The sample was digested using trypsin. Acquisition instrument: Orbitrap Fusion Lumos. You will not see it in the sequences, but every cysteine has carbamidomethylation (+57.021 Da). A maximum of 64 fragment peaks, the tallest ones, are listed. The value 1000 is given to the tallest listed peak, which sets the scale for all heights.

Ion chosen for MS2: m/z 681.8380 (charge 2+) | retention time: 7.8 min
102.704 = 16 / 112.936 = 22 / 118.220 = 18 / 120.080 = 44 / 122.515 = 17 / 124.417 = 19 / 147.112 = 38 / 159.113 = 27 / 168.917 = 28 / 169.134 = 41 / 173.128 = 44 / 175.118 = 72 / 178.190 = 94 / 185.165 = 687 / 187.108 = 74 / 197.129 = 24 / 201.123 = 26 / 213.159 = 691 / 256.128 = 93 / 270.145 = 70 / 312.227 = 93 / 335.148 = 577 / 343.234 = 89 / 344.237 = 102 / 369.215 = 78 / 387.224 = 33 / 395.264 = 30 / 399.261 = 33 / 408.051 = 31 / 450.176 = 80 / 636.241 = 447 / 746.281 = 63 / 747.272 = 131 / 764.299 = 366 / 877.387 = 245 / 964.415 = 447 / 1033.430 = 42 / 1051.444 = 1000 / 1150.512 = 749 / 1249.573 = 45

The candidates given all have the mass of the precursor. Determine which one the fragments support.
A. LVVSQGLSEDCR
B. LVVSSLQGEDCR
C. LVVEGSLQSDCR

Choose B, LVVSSLQGEDCR. b and y ion matches: 10 for A, 13 for B and 8 for C.

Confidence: 99%
Matched peaks: 175.118 is y1, 335.148 is y2, 450.176 is y3, 636.241 is y5, 764.299 is y6, 877.387 is y7, 964.415 is y8, 1051.444 is y9, 1150.512 is y10, 1249.573 is y11, 213.159 is b2, 312.227 is b3, 399.261 is b4, 746.281 is y6-H2O, 747.272 is y6-NH3, 1033.430 is y9-H2O, 185.165 is a2, 159.113 is VS-CO internal, 173.128 is SL-CO internal, 187.108 is VS internal, 201.123 is SL internal, 387.224 is VSSL internal